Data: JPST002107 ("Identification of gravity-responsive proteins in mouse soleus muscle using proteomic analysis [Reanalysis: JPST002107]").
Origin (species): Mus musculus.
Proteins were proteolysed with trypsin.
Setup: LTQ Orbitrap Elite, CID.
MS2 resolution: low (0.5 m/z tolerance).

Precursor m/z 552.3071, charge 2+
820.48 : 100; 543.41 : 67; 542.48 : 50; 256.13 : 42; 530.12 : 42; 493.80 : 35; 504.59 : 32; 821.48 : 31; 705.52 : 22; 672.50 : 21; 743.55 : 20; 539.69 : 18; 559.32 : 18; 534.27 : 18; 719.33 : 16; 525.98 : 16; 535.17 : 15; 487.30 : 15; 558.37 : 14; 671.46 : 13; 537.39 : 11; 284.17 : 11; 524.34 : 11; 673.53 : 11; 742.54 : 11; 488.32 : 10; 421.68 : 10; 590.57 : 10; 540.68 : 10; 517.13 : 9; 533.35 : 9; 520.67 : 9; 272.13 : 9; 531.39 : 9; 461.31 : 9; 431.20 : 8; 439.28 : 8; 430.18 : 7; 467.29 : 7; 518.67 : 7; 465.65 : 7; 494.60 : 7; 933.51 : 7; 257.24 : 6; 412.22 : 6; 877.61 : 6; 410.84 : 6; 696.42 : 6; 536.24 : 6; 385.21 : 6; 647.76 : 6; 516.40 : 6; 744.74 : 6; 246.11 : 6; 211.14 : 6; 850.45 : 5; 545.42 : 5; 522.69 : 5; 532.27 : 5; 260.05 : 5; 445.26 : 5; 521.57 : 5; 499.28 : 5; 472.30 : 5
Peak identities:
ion	m/z
y4	461.31
y6 +EE	719.33
y7 +T	820.48
y7^2	410.84
y8 +I	933.51
y8^2	467.29
b2 +(+57.02)-LI	284.17
b3 +T	385.21
b6-H2O	696.42
a2	256.13
precursor-H2O^2	543.41
y7 M+1	821.48
Peptide matches:
  (+57.02)-LITEEASKR - 75%
Observed mass: 1102.600 Da